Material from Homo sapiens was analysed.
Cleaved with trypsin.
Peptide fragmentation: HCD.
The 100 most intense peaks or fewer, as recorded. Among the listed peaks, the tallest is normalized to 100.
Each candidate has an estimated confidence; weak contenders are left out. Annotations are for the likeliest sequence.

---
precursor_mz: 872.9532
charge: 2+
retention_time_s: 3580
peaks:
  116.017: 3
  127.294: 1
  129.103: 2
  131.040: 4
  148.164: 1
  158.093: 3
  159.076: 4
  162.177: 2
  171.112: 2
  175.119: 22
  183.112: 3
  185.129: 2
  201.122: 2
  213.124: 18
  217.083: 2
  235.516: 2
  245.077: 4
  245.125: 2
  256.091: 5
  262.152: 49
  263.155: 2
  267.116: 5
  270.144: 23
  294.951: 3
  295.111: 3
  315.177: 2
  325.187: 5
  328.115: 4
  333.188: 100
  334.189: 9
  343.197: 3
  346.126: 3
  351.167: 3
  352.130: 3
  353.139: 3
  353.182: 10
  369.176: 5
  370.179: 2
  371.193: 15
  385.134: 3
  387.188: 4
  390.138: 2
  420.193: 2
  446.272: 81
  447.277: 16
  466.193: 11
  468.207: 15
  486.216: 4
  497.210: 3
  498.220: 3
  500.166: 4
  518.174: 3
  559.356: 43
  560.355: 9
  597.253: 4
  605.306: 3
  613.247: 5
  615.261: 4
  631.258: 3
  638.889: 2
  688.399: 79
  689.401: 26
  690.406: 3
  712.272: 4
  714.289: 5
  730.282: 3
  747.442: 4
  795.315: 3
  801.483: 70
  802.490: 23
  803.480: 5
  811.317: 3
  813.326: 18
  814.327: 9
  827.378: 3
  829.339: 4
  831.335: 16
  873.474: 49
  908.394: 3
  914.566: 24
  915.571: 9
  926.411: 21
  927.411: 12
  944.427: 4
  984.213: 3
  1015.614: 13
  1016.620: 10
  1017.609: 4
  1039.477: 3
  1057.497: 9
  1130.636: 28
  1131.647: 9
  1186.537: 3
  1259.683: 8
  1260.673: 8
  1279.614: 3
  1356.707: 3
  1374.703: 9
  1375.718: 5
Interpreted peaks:
175.119,y1+
262.152,y2+
333.188,y3+
446.272,y4+
559.356,y5+
688.399,y6+
801.483,y7+
914.566,y8+
1015.614,y9+
1130.636,y10+
1259.683,y11+
1374.703,y12+
213.124,b2+
270.144,b3+
371.193,b4+
486.216,b5+
615.261,b6+
730.282,b7+
831.335,b8+
944.427,b9+
1057.497,b10+
1186.537,b11+
158.093,y1-NH3+
245.125,y2-NH3+
315.177,y3-H2O+
1356.707,y12-H2O+
353.182,b4-H2O+
468.207,b5-H2O+
597.253,b6-H2O+
712.272,b7-H2O+
813.326,b8-H2O+
926.411,b9-H2O+
185.129,a2+
343.197,a4+
159.076,int. GT
171.112,int. LG
217.083,int. TD
245.077,int. DE
328.115,int. TDE-H2O
346.126,int. TDE
387.188,int. LGTD
263.155,y2+ 13C
334.189,y3+ 13C
447.277,y4+ 13C
560.355,y5+ 13C
689.401,y6+ 13C
690.406,y6+ 13C2
802.490,y7+ 13C
814.327,b8-H2O+ 13C
915.571,y8+ 13C
927.411,b9-H2O+ 13C
1016.620,y9+ 13C
1131.647,y10+ 13C
1375.718,y12+ 13C
Top candidate: [Acetyl]-GLGTDEDTLIEILASR, probability 0.99
Molecular formula: C74H125N19O29 | Calculated monoisotopic mass: 1743.8891 Da | Mass error: +1.6 ppm | Intensity explained: 81% | Bonds covered: 14 of 15 | Protein match: Annexin A1 (ANXA1, P04083) | Position in protein: 129-144 | Residues the ladder does not order: G1-L2